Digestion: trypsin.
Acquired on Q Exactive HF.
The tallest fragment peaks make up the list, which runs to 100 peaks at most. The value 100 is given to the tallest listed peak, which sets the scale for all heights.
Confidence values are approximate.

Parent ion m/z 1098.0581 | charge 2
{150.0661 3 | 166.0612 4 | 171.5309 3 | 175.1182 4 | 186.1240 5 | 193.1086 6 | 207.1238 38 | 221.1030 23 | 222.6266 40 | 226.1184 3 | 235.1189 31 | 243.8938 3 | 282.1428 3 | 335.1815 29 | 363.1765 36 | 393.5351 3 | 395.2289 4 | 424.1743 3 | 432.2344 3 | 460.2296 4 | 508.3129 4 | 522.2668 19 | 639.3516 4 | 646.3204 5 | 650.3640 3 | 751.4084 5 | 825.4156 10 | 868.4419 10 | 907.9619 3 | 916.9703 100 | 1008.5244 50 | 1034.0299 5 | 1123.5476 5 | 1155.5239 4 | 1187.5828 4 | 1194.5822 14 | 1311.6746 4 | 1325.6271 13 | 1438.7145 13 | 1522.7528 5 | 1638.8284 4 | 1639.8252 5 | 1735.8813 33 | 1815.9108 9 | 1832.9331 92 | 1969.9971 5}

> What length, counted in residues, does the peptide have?
Peptide length = 20 residues.

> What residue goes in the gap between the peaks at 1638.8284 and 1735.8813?
Subtraction gives 97.0529, which matches the residue mass of proline (P) (97.0528).

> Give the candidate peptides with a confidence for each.
1. GAPHPPSLLMADAWTKPYSR (prob. 0.99)

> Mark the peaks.
175.12 y1, 207.12 int. PH-CO, 226.12 b3, 235.12 int. PH, 282.14 int. PPS, 335.18 a4, 363.18 b4, 395.23 int. PPSL, 432.23 a5, 460.23 b5, 508.31 int. PPSLL, 522.27 y4, 639.35 int. PPSLLM, 650.36 y5, 751.41 y6, 868.44 y15^2, 907.96 y16-H2O^2, 916.97 y16^2, 1008.52 y8, 1034.03 y18^2, 1123.55 y9, 1187.58 b12, 1194.58 y10, 1325.63 y11, 1438.71 y12, 1638.83 y14, 1639.83 y14 13C, 1735.88 y15, 1815.91 y16-NH3, 1832.93 y16, 1970.00 y17

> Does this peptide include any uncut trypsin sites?
Missed sites: 0.

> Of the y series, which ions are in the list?
y1, y4, y5, y6, y8, y9, y10, y11, y12, y14, y15, y16, y17 and y18.